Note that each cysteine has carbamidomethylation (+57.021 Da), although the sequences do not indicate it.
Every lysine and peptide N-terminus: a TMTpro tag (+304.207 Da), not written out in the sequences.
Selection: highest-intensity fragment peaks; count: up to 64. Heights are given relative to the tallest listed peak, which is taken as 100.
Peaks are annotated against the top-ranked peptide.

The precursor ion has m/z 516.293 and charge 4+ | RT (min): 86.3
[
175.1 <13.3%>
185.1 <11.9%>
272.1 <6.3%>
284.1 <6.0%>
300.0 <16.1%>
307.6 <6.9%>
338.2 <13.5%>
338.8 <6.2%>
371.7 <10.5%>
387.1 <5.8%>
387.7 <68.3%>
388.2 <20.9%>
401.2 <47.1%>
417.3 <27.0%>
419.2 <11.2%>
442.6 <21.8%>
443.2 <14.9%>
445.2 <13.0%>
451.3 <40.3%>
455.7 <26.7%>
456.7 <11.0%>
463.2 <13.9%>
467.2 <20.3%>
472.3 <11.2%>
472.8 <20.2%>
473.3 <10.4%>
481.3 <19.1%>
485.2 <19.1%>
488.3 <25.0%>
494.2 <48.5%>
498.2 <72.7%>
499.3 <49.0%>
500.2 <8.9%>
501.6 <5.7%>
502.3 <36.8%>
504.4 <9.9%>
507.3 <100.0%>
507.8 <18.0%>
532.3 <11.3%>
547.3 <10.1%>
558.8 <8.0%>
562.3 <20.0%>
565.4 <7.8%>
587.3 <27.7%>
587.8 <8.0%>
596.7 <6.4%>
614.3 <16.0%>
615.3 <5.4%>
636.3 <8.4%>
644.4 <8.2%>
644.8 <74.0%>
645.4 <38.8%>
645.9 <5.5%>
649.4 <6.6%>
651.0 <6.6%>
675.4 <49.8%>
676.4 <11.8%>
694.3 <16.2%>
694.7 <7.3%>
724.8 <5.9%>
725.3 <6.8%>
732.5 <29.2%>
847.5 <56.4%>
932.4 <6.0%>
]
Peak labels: 451.3 -> y1 +K, 614.3 -> y2 +Y, 307.6 -> y2 2+, 371.7 -> y3 2+ +Q, 485.2 -> y5 2+ +VQ, 558.8 -> y6 2+ +F, 587.3 -> y7 2+ +G, 644.8 -> y8 2+ +D, 694.3 -> y9 2+ +V, 562.3 -> b3 +AGE, 675.4 -> b4 +L, 445.2 -> b6 2+ +VD, 547.3 -> b8 2+ +GF, 724.8 -> b11 2+ +VQQ, 615.3 -> y2 isotope, 676.4 -> b4 isotope
Possible peptides:
  AGELVDGFVQQYK (99%)
Theoretical neutral mass: 2061.1392 Da; Matched intensity: 25%; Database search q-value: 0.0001; Protein match: Alpha-1,2-mannosidase (KY5_6162c, A0A291QH95); Residues: 749-761; Protein's organism: Streptomyces formicae; Measured neutral mass: 2061.143 Da; Order taken from the database: A1-E3, V9-Q10

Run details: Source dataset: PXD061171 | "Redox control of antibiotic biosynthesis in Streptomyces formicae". Source species: Streptomyces formicae. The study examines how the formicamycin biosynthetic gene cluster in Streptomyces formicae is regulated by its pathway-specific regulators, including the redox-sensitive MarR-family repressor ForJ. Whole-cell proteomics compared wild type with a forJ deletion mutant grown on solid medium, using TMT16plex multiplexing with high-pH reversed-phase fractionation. Sample conditions: material: whole-cell biomass; medium: SFM agar; time: 5 days growth. The protein sample was treated with trypsin for digestion. Recorded with CID fragmentation (instrument: Orbitrap Eclipse). Fragments were measured at unit resolution, so match them within 0.5 m/z.